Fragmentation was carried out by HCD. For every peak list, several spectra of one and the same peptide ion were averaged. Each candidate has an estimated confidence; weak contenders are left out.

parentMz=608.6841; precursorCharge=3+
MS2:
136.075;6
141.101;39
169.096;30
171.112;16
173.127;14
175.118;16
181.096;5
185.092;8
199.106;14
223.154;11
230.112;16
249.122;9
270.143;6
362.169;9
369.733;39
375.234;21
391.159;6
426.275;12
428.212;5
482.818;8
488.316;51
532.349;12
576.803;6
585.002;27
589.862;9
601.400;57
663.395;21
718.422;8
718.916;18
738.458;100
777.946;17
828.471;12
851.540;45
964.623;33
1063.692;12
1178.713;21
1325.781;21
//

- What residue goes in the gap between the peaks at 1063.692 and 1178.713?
  The match is aspartate (D): gap 115.021, residue mass 115.027.

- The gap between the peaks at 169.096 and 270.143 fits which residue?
  gap=101.047; residue=threonine (T); residue mass=101.048

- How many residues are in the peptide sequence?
  A total of 16 residues.

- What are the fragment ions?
  - 175.12: y1 +R
- 375.23: y3 +SL
- 488.32: y4 +L
- 601.40: y5 +I
- 738.46: y6 +H
- 369.73: y6^2+
- 851.54: y7 +I
- 426.28: y7^2+
- 964.62: y8 +L
- 482.82: y8^2+
- 1063.69: y9 +V
- 532.35: y9^2+
- 1178.71: y10 +D
- 589.86: y10^2+
- 1325.78: y11 +F
- 663.40: y11^2+
- 777.95: y13^2+ +TQ
- 828.47: y14^2+ +T
- 585.00: y15^3+ +P
- 169.10: b2 +AP
- 270.14: b3 +T
- 718.42: y12-H2O^2+
- 718.92: y12-NH3^2+
- 141.10: a2
- 171.11: internal-PT-CO
- 181.10: internal-PT-H2O
- 199.11: internal-PT
- 230.11: internal-TQ
- 362.17: internal-FDV
- 391.16: internal-QFD
- 428.21: internal-PTTQ

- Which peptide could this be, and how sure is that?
  APTTQFDVLIHILSLR [confident, 99%]